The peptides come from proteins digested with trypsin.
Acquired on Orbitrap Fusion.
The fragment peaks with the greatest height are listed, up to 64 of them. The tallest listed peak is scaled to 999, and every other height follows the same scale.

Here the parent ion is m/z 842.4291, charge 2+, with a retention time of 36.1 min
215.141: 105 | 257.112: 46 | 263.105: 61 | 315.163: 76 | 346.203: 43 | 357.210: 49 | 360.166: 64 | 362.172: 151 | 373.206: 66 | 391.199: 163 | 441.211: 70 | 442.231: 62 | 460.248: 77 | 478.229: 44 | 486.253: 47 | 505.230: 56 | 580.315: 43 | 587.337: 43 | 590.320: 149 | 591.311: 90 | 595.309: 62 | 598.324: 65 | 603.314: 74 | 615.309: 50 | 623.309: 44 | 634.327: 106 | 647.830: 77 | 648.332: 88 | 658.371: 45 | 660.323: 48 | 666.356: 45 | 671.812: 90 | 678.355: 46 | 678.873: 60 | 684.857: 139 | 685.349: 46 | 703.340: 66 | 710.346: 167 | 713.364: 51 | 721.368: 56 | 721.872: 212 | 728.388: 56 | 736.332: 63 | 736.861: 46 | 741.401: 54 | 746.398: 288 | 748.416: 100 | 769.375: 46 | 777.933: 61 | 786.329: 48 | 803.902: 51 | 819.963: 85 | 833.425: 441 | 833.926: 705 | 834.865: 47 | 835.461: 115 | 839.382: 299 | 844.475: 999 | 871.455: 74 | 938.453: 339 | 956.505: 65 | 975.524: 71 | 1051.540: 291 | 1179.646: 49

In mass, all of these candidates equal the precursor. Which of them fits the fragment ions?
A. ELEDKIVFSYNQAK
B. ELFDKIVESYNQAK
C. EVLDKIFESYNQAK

Option B.

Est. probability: 0.99
Ions assigned:
mz,ion
215.141,a2
346.203,y3
357.210,DKI internal
460.248,y4
505.230,b4
590.320,y10^2+
615.309,b5-H2O
623.309,y5
647.830,y11^2+
648.332,y11^2+ isotope
710.346,y6
721.368,y12^2+
728.388,b6-H2O
746.398,b6
769.375,b13^2+
833.425,p-H2O^2+
833.926,p-NH3^2+
839.382,y7
938.453,y8
956.505,b8-H2O
1051.540,y9
1179.646,y10